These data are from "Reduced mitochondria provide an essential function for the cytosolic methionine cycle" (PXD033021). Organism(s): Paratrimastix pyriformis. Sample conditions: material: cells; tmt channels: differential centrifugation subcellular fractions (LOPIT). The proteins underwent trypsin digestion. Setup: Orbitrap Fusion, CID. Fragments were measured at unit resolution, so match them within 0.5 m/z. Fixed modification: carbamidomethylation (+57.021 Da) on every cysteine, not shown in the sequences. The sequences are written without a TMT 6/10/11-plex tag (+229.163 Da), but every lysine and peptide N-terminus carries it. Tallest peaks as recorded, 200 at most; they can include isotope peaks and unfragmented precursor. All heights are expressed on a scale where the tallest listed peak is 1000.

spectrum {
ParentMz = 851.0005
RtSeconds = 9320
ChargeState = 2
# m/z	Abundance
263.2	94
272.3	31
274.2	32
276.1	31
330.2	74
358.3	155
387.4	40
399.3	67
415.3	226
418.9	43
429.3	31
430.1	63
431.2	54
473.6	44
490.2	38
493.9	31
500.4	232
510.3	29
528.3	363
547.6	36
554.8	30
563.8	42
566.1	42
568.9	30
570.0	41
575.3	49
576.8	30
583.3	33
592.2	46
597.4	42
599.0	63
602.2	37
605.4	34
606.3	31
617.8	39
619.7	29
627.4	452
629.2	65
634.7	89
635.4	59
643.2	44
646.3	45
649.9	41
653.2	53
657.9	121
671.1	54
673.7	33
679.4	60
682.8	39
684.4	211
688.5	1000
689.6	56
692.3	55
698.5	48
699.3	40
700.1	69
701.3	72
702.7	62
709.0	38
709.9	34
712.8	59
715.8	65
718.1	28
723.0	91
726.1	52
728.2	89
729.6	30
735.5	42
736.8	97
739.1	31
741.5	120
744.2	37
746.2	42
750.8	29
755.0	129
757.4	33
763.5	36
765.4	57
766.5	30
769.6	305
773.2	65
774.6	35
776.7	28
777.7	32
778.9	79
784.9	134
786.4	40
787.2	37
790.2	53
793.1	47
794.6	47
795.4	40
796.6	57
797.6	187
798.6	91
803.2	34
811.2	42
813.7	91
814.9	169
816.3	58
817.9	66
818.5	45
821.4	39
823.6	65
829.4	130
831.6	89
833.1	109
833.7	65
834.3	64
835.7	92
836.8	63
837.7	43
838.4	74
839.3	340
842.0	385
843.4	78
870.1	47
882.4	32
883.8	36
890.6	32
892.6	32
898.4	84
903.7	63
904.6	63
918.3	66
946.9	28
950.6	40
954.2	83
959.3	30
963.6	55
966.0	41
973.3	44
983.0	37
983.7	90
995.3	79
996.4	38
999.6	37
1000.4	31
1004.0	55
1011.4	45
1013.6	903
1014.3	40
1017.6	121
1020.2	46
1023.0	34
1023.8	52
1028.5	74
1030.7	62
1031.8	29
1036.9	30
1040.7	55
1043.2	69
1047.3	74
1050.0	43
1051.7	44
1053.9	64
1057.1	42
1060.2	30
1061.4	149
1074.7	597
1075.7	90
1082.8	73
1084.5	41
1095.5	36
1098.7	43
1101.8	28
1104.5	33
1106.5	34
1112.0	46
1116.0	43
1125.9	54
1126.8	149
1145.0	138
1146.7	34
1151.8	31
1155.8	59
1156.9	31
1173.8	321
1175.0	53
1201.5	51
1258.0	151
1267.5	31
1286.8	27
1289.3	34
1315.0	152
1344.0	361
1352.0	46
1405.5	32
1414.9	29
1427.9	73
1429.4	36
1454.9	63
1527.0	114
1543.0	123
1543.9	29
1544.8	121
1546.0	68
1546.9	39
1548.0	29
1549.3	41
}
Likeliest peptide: QGLVGITDLMGLVR
Assignment confidence: secure, 99%
Elemental formula: C72[13C]4H134N19[15N]O21S; Monoisotopic mass: 1699.9858 Da; Precursor error: +0.4 ppm; Backbone bonds with an ion: 13 of 13; Source protein: ERAP1-like C-terminal domain (PAPYR_6644, A0ABQ8UEW7); Protein's organism: Paratrimastix pyriformis; Measured neutral mass: 1699.986 Da; Stretches of unproven order: none
Peak identities: 274.2 (y2); 575.3 (y5); 688.5 (y6); 1017.6 (y9); 1074.7 (y10); 1173.8 (y11); 1344.0 (y13); 358.3 (b1); 415.3 (b2); 528.3 (b3); 627.4 (b4); 684.4 (b5); 797.6 (b6); 898.4 (b7); 1013.6 (b8); 1126.8 (b9); 1258.0 (b10); 1315.0 (b11); 1427.9 (b12); 1527.0 (b13); 500.4 (a3); 769.6 (a6); 842.0 (precursor-H2O²⁺); 689.6 (y6+i); 798.6 (b6+i); 1075.7 (y10+i); 1175.0 (y11+i)